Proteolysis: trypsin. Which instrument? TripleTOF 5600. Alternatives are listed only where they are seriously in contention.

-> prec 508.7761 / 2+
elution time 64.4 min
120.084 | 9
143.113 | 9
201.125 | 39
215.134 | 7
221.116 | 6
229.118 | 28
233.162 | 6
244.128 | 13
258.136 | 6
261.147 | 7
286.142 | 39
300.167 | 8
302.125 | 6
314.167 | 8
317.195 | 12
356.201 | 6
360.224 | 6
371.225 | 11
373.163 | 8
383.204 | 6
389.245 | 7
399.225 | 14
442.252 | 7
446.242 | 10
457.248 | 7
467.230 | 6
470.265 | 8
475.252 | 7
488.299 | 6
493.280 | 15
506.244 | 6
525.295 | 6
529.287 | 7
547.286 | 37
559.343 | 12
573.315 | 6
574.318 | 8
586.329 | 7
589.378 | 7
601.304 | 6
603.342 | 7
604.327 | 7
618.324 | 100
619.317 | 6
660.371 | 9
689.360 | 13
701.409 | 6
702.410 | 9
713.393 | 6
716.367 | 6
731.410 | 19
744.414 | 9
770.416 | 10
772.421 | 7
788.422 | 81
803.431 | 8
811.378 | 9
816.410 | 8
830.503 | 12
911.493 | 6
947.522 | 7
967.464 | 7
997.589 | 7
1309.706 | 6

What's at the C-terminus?
Arginine [R].

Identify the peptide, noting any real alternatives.
1) DLGLATEAAR: 0.90

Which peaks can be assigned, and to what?
317.195: y3
446.242: y4
547.286: y5
618.324: y6
731.410: y7
788.422: y8
229.118: b2
286.142: b3
399.225: b4
470.265: b5
300.167: y3-NH3
601.304: y6-NH3
713.393: y7-H2O
770.416: y8-H2O
442.252: y9-H2O++
201.125: a2

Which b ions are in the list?
b2, b3, b4 and b5.

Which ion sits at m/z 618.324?
mz=618.324; ion=y6; description=the last 6 residues (ATEAAR), charge 1+

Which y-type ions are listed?
y3, y4, y5, y6, y7 and y8.